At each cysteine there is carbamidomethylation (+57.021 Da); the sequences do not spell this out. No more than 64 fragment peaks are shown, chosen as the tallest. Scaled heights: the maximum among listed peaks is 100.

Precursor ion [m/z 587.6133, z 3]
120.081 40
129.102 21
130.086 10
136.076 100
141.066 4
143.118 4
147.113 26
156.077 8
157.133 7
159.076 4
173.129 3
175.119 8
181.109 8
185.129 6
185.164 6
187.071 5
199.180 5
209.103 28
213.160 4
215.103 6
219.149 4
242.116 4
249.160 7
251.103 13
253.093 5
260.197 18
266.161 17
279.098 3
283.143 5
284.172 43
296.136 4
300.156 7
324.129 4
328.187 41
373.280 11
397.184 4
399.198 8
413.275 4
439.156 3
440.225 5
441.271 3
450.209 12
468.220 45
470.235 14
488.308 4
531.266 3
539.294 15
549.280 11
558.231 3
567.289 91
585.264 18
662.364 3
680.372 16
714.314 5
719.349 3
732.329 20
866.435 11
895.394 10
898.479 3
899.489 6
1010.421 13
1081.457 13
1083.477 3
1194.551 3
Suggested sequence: HASTAVIADYFDADHK (prob. 0.99)
Modified residues: none
Monoisotopic mass: 1759.8166 Da
Backbone bonds with an ion: 14 of 15
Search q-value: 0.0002
Measured neutral mass: 1759.818 Da
Matched peaks: {"120.081": "imm. F", "129.102": "y_1-H2O", "130.086": "y_1-NH3", "136.076": "imm. Y", "141.066": "internal-AS-H2O", "147.113": "y_1", "157.133": "internal-IA-CO", "159.076": "internal-AS", "181.109": "a_2", "185.129": "internal-IA", "185.164": "internal-VI-CO", "187.071": "internal-AD", "209.103": "b_2", "213.160": "internal-VI", "251.103": "internal-DY-CO", "253.093": "internal-DH", "266.161": "y_2-H2O", "279.098": "internal-DY", "284.172": "y_2", "296.136": "b_3", "300.156": "internal-IAD", "324.129": "internal-ADH", "397.184": "b_4", "399.198": "y_3", "439.156": "internal-DADH", "440.225": "a_5", "450.209": "b_5-H2O", "468.220": "b_5", "470.235": "y_4", "539.294": "a_6", "549.280": "b_6-H2O", "567.289": "b_6", "585.264": "y_5", "662.364": "b_7-H2O", "680.372": "b_7", "714.314": "y_6-H2O", "732.329": "y_6", "866.435": "b_9", "895.394": "y_7", "1010.421": "y_8", "1081.457": "y_9", "1194.551": "y_10"}

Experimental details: Digest: trypsin. Spectra were acquired by HCD fragmentation; the instrument was Q Exactive HF.